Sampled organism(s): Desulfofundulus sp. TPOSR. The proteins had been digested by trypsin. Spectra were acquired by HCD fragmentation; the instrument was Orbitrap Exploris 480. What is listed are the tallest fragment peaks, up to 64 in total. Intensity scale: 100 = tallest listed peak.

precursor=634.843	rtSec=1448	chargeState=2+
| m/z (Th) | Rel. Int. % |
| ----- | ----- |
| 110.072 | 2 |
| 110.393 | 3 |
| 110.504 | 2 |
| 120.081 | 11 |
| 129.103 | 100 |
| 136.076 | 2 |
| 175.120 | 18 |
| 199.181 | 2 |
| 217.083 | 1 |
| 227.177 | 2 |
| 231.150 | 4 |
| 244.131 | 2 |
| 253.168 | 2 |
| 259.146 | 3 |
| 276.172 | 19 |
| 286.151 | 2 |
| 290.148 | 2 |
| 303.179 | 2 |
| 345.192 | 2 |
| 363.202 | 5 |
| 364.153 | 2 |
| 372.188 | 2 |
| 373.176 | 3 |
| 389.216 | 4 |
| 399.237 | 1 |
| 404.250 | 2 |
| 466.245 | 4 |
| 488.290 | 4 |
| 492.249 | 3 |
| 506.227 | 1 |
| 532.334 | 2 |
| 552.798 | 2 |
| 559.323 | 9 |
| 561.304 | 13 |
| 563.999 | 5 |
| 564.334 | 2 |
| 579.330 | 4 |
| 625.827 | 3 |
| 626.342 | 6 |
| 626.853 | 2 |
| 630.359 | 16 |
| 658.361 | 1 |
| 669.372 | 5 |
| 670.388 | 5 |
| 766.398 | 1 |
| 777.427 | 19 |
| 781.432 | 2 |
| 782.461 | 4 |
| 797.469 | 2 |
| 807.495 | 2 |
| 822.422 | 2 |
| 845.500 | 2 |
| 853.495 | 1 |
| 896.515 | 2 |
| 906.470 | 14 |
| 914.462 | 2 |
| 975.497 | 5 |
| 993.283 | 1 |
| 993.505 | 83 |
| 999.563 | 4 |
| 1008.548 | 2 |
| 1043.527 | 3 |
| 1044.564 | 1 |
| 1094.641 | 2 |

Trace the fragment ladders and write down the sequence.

The precursor, m/z 634.843 with charge state 2+, has neutral mass 1267.671 Da.

Series: y; read from: C-terminus; start: water plus a proton (19.018):
y1 175.120: +156.102 = R
y2 290.148: +115.028 = D
y3 389.216: +99.068 = V
y4 488.290: +99.074 = V
y5 559.323: +71.033 = A
y6 630.359: +71.036 = A
y7 777.427: +147.068 = F
y8 906.470: +129.043 = E
y9 993.505: +87.035 = S
What is left from the last y ion to MH+: 275.17 = a gap (could be F + K, in either order)

b fragments, read from the N-terminus, starting with one proton (1.007):
b2 276.172: +275.165 = a gap (could be F + K, in either order)
b3 363.202: +87.030 = S
b4 492.249: +129.047 = E

Reading, N- to C-terminus: [275.165 Da]SEFAAVVDR (unresolved stretches are given as masses).

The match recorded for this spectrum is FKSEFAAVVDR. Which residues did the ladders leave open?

FK weighs 275.163, for the gap of 275.165.
The peptide's calculated mass is 1267.656 Da.

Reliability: fairly confident
Ions assigned:
  120.081 F immonium
  175.120 y1
  217.083 int SE
  259.146 b2-NH3
  276.172 b2
  290.148 y2
  345.192 b3-H2O
  363.202 b3
  364.153 int SEF
  372.188 y3-NH3
  389.216 y3
  488.290 y4
  492.249 b4
  552.798 y10-NH3++
  559.323 y5
  561.304 y10++
  625.827 precursor-H2O++
  630.359 y6
  777.427 y7
  906.470 y8
  975.497 y9-H2O
  993.505 y9